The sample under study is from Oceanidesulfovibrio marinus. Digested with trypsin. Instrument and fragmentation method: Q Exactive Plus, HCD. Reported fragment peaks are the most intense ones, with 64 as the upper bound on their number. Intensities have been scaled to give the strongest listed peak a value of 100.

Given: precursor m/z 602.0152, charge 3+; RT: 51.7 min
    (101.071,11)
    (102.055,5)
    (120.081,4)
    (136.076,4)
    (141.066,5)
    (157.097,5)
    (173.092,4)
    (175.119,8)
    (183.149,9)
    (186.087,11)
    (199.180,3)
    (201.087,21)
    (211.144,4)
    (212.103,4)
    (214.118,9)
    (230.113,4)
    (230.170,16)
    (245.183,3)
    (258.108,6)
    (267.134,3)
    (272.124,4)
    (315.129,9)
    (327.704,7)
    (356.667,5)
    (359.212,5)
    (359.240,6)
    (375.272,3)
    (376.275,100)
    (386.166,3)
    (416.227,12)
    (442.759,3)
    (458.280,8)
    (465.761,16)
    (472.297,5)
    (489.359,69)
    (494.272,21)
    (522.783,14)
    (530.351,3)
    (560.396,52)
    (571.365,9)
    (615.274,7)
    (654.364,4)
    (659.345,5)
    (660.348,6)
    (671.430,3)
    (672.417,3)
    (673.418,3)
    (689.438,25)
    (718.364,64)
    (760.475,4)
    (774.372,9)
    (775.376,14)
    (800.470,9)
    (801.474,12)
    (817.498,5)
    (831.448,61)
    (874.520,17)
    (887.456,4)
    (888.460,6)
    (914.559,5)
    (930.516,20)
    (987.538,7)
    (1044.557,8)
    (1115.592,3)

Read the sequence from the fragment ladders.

Precursor: m/z 602.0152; charge: 3+; neutral mass: 1803.024 Da.

y ladder as read from the C-terminus, with water plus a proton (19.018) as the base:
y1 376.275: +357.257 = K(+229.16)
y2 489.359: +113.084 = L/I
y3 560.396: +71.037 = A
y4 689.438: +129.042 = E
y5 760.475: +71.037 = A
y6 817.498: +57.023 = G
y7 874.520: +57.022 = G
From the final y ion to the full peptide (MH+): 929.51 = a gap that this step does not resolve

b ions read from the N-terminal end; the starting point is a proton (1.007):
b1 359.212: +358.205 = E with the terminal +229.16
b2 472.297: +113.085 = L/I
b4 718.364: +246.067 = a gap consistent with D + M
b5 831.448: +113.084 = L/I
b6 930.516: +99.068 = V
b7 987.538: +57.022 = G
b8 1044.557: +57.019 = G
b9 1115.592: +71.035 = A

These steps get as far as [+229.1629]-EL[246.067 Da]LVGGAEALK[+229.1629], leaving the gaps open. L = Leu or Ile.

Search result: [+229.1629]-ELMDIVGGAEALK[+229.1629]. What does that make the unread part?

246.067: MD, 246.067 by calculation
Whole peptide: calculated 1803.022 Da, measured 1803.024.

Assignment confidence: 99%
Labelled peaks: 376.275 y1; 489.359 y2; 718.364 b4; 831.448 b5; 560.396 y3; 689.438 y4; 201.087 int(AE); 930.516 b6; 874.520 y7; 230.170 cleaved tag; 186.087 int(GGA); 214.118 int(VGG); 315.129 int(GGAE); 800.470 y6-NH3; 1044.557 b8; 987.538 b7; 258.108 int(GAE); 359.212 b1; 472.297 b2; 817.498 y6; 157.097 int(VG); 102.055 immonium E; 173.092 int(AE-CO); 760.475 y5; 272.124 int(AEA); 671.430 y4-H2O; 1115.592 b9; 245.183 y2^2; 672.417 y4-NH3